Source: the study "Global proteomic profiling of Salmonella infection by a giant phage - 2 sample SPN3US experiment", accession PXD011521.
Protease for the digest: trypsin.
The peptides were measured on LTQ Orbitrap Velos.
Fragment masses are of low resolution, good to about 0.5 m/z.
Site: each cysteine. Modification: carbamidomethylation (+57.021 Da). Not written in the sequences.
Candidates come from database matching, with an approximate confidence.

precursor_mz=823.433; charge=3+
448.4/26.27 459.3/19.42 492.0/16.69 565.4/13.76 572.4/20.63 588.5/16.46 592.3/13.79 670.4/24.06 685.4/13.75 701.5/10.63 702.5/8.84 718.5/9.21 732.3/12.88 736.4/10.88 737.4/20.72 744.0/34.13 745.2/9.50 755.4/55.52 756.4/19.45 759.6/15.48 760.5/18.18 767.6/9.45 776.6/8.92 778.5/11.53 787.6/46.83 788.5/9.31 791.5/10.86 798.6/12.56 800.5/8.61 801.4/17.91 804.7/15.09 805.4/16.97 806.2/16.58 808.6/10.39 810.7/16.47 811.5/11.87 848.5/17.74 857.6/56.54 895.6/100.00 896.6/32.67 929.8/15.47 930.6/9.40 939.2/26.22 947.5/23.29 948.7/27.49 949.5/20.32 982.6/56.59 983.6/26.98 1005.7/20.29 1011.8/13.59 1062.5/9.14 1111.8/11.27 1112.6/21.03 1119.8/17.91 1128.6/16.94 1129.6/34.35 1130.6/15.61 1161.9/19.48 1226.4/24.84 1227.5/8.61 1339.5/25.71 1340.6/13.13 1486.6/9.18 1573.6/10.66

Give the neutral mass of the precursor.
The value is 2467.277 Da, the product of (m/z − 1.00728) and 3.

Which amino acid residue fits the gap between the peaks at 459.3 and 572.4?
The gap is 113.1, which matches leucine or isoleucine (L/I), residue mass 113.1.

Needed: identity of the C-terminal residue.
Lysine, i.e. K.

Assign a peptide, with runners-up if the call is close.
VISEYYPDDSGLFSPLLLNVVK (99%)

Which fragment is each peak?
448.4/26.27 [y(8)^2] 459.3/19.42 [y(4)] 492.0/16.69 [y(9)^2] 565.4/13.76 [y(10)^2] 572.4/20.63 [y(5)] 588.5/16.46 [none] 592.3/13.79 [b(5)] 670.4/24.06 [b(12)^2] 685.4/13.75 [y(6)] 701.5/10.63 [none] 702.5/8.84 [none] 718.5/9.21 [none] 732.3/12.88 [none] 736.4/10.88 [none] 737.4/20.72 [b(6)-18] 744.0/34.13 [b(13)^2] 745.2/9.50 [none] 755.4/55.52 [b(6)] 756.4/19.45 [b(6) iso1] 759.6/15.48 [none] 760.5/18.18 [none] 767.6/9.45 [none] 776.6/8.92 [none] 778.5/11.53 [b(14)-18^2] 787.6/46.83 [b(14)^2] 788.5/9.31 [none] 791.5/10.86 [none] 798.6/12.56 [y(7)] 800.5/8.61 [none] 801.4/17.91 [none] 804.7/15.09 [none] 805.4/16.97 [none] 806.2/16.58 [none] 808.6/10.39 [none] 810.7/16.47 [none] 811.5/11.87 [none] 848.5/17.74 [none] 857.6/56.54 [y(16)^2] 895.6/100.00 [y(8)] 896.6/32.67 [y(8) iso1] 929.8/15.47 [none] 930.6/9.40 [none] 939.2/26.22 [y(17)^2] 947.5/23.29 [none] 948.7/27.49 [none] 949.5/20.32 [none] 982.6/56.59 [y(9)] 983.6/26.98 [y(9) iso1] 1005.7/20.29 [b(18)^2] 1011.8/13.59 [none] 1062.5/9.14 [b(19)^2] 1111.8/11.27 [none] 1112.6/21.03 [none] 1119.8/17.91 [none] 1128.6/16.94 [y(20)^2] 1129.6/34.35 [y(10)] 1130.6/15.61 [y(10) iso1] 1161.9/19.48 [b(21)^2] 1226.4/24.84 [b(11)] 1227.5/8.61 [b(11) iso1] 1339.5/25.71 [b(12)] 1340.6/13.13 [b(12) iso1] 1486.6/9.18 [b(13)] 1573.6/10.66 [b(14)]

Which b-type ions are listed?
b5, b6, b11, b12, b13, b14, b18, b19 and b21.